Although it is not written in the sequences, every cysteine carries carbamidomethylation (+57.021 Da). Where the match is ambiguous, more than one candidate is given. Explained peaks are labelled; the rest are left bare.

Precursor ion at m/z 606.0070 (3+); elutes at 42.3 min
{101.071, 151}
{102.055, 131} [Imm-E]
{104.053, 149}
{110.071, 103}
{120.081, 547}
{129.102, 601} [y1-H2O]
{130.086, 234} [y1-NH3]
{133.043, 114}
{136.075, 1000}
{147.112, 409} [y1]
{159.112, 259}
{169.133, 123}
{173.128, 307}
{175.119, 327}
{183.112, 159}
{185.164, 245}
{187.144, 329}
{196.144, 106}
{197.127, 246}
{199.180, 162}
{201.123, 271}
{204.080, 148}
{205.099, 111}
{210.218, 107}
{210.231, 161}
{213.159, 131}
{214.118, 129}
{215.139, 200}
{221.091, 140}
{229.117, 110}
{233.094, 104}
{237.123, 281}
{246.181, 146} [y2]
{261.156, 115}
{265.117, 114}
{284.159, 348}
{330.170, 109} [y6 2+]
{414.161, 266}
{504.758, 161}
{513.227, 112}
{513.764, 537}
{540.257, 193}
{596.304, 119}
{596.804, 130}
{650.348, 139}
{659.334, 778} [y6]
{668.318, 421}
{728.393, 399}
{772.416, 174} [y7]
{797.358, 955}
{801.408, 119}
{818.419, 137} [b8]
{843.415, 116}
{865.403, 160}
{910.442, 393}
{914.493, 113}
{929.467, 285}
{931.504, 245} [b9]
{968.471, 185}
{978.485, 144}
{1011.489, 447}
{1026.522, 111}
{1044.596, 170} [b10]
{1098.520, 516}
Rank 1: IKTETGTSILIPSNDVK - 0.90
Molecular formula: C79H138N20O28; Calculated mass: 1814.9989 Da; Bonds covered: 6 of 16; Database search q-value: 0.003; Source protein: Vigilin-like (LOC116290901, A0A6P8HFY0); Measured neutral mass: 1814.999 Da

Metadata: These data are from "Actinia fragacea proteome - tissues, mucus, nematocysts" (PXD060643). The sample derives from Actinia fragacea. The sample: material: nematocysts; extract: SDT buffer protein extract, trypsin digest. Protease for the digest: trypsin. Recorded on Q Exactive HF.